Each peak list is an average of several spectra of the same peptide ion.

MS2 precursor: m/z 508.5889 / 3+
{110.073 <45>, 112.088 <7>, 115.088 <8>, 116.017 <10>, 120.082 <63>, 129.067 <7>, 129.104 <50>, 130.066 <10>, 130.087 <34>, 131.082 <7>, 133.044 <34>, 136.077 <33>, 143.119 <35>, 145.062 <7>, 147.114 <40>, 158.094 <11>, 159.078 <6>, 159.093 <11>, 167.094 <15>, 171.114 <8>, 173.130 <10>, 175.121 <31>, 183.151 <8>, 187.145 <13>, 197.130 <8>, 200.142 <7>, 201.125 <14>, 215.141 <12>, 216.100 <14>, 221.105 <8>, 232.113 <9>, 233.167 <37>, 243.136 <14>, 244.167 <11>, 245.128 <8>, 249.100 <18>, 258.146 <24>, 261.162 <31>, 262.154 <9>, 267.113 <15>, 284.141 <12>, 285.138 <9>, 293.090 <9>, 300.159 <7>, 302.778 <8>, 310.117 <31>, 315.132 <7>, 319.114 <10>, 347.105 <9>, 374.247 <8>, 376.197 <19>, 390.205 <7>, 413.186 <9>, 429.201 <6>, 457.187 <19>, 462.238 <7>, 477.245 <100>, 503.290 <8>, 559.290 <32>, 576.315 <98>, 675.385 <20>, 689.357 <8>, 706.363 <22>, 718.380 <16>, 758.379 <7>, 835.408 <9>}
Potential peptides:
#1 IFLEGEC[Carbamidomethyl]VVTNSR: 0.99
Elemental formula: C65H106N18O22S; Calculated mass: 1522.7450 Da; Backbone bonds with an ion: 10 of 12; From protein: UDP-N-acetyl-D-mannosamine dehydrogenase (wecC, P27829); Order not fixed by the main ion series: I1-F2, G5-E6
What each peak is:
R-17 immonium 112.088
F immonium 120.082
C(cam) immonium 133.044
y1-17 158.094
y1 175.121
a2 233.167
y2-17 245.128
b2 261.162
y2 262.154
internal LEG 300.159
internal GEC[Carbamidomethyl] 347.105
b3 374.247
y3 376.197
internal FLE 390.205
internal LEGE 429.201
y4 477.245
b4 503.290
y5-17 559.290
y5 576.315
y6 675.385
b6 689.357

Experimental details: Sample from Escherichia coli. The peptide ions were fragmented by HCD.